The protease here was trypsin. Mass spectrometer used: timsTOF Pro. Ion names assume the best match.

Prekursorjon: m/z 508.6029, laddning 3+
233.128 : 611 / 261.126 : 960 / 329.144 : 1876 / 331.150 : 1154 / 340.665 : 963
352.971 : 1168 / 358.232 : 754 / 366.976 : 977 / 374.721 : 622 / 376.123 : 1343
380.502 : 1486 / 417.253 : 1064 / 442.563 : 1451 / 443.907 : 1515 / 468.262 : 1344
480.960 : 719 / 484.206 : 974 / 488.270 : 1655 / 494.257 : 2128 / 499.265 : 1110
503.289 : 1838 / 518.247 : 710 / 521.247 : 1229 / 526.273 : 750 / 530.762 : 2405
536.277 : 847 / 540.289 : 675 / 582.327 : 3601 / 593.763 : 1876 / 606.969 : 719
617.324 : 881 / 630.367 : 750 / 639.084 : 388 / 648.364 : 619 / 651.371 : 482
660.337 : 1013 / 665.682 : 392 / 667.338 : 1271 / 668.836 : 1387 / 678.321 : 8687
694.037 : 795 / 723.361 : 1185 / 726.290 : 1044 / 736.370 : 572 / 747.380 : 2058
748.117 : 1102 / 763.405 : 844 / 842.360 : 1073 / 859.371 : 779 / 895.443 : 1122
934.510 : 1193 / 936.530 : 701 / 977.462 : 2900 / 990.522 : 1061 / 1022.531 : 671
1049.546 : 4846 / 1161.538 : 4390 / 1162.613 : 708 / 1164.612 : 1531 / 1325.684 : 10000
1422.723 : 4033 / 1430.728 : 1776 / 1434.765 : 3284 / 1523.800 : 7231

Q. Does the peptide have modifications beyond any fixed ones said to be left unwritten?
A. No, nothing to report.

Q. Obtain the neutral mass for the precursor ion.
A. First m/z − 1.00728, then × 3: 1522.787 Da.

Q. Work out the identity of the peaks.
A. 678.321 [y5]; 934.510 [y7 +KK]; 1049.546 [y8 +D]; 1162.613 [y9 +L]; 1325.684 [y10 +Y]; 442.563 [y10³⁺]; 1422.723 [y11 +P]; 331.150 [y5-NH3²⁺]

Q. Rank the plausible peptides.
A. TPYLDKKPNYER (confidence 0.99)